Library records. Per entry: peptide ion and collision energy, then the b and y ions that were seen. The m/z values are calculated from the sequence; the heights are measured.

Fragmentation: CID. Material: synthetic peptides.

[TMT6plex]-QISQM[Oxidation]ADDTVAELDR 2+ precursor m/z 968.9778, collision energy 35
358.229 29 b1
471.313 14 b2
603.310 14 y5
686.403 14 b4
803.426 100 y7
904.476 14 b6
918.453 100 y8
1019.503 43 b7
1104.517 14 y10
1134.530 43 b8
1466.643 29 y13
1579.727 14 y14
1762.837 29 b14

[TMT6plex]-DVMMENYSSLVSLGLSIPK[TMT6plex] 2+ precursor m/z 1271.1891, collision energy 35
376.276 9 y1
444.266 8 b2
473.328 100 y2
571.871 2 y9++
575.306 14 b3
586.413 11 y3
628.413 1 y10++
671.929 1 y11++
673.445 16 y4
706.347 14 b4
715.445 1 y12++
786.529 7 y5
835.389 24 b5
843.550 33 y6
918.519 2 y15++
949.432 28 b6
956.634 13 y7
984.040 2 y16++
1043.666 46 y8
1112.495 30 b7
1142.735 18 y9
1199.527 17 b8
1255.819 4 y10
1286.559 11 b9
1342.851 8 y11
1399.644 24 b10
1429.883 16 y12
1498.712 56 b11
1585.744 13 b12
1592.946 7 y13
1698.828 9 b13
1706.989 8 y14
1755.849 8 b14
1836.032 4 y15
1868.934 14 b15
1955.966 9 b16
1967.072 3 y16

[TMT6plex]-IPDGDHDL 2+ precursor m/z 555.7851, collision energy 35
247.129 1 y2
343.254 17 b1
384.188 7 y3
384.662 2 y7++
432.724 26 b6++
490.238 100 b7++
499.215 27 y4
612.355 1 b4
727.382 20 b5
768.316 8 y7
864.441 3 b6

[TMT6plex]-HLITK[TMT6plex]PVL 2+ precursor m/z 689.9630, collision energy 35
328.223 2 y3
343.244 37 y4++
367.229 28 b1
480.313 30 b2
526.355 100 b5++
574.881 6 b6++
593.397 28 b3
624.416 62 b7++
685.481 4 y4
694.445 2 b4
786.529 31 y5
899.613 34 y6
1012.697 35 y7
1051.703 5 b5